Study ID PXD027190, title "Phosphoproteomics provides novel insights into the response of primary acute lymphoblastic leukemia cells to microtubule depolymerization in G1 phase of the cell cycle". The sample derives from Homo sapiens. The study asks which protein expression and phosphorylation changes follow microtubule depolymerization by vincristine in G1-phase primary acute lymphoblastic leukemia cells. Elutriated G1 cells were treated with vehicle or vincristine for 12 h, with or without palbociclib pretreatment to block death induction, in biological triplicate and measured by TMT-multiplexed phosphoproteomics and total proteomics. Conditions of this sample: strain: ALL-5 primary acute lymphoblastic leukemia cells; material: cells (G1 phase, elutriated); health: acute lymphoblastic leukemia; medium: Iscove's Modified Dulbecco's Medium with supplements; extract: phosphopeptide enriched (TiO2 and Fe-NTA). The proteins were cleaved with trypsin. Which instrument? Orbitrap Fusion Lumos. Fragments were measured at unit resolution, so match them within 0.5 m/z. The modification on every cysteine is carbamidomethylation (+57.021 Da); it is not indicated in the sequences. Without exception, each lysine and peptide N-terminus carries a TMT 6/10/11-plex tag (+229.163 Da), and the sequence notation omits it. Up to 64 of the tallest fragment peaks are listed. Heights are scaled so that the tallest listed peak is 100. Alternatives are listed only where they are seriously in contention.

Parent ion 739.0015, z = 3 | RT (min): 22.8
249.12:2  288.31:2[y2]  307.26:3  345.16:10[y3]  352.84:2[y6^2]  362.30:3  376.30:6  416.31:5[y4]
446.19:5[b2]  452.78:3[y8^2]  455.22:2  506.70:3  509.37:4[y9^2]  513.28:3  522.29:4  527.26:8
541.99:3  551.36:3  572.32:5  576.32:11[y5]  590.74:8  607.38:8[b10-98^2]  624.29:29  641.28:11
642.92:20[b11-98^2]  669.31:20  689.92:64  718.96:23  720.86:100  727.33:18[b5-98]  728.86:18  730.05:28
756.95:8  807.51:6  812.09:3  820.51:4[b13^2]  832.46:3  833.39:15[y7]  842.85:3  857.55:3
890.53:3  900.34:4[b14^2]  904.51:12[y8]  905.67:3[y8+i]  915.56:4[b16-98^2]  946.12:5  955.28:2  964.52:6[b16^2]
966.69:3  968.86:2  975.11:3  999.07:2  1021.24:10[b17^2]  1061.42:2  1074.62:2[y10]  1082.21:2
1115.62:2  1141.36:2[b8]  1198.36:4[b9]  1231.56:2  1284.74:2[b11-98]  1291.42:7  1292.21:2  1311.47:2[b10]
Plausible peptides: {"TDPS[Phospho]DSQTGLAEQCAGIR": "about even", "TDPSDS[Phospho]QTGLAEQCAGIR": "less likely", "TDPSDSQT[Phospho]GLAEQCAGIR": "less likely"}
Protein: Cyclin-dependent kinase inhibitor 1B (CDKN1B, P46527)
Location: 135-152
Protein's organism: Homo sapiens